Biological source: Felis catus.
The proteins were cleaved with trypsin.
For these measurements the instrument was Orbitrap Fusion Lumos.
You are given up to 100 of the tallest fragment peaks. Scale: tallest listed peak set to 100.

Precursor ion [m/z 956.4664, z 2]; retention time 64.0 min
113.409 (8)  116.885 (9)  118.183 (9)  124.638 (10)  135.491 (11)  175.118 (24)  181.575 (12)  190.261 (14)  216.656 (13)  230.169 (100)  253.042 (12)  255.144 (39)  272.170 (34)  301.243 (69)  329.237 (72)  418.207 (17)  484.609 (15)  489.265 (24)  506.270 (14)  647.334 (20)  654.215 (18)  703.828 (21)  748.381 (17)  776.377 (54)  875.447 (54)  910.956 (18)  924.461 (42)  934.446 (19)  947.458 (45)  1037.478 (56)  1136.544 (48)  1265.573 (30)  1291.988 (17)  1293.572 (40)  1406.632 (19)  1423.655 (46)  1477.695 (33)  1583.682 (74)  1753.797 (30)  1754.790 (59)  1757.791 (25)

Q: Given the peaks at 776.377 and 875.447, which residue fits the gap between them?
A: Peak-to-peak difference 99.070; matches valine (V), residue mass 99.068.

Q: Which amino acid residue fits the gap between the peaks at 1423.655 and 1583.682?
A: Spacing 160.027 -> cysteine (C) with carbamidomethylation, residue mass 160.031.

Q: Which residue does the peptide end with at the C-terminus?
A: R, arginine.

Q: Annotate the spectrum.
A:
- y1, 175.118
- y2, 272.170
- y4, 506.270
- y9, 1037.478
- y10, 1136.544
- y11, 1265.573
- y13, 1423.655
- y14, 1583.682
- b1, 329.237
- b2, 489.265
- b4, 647.334
- b5, 776.377
- b6, 875.447
- b10, 1293.572
- b12, 1477.695
- y2-NH3, 255.144
- y3-NH3, 418.207
- y13-NH3, 1406.632
- y13-NH3 2+, 703.828
- a1, 301.243
- a5, 748.381
- p-H2O 2+, 947.458
- whole tag, 230.169

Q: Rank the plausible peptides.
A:
#1 (tmt)-VC(cam)GTEVGC(cam)SNIAYPR - 99%

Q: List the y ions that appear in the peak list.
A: y1, y2, y4, y9, y10, y11, y13 and y14.

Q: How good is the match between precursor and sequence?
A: The computed m/z is 956.4664; the error is therefore 0.0 ppm.

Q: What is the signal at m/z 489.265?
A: That peak, m/z 489.265, is b2: the first 2 residues (VC), charge 1+.

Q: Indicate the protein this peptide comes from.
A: Solute carrier family 5 member 2 (SLC5A2, A0ABI7Y3G9), residues 781 to 795.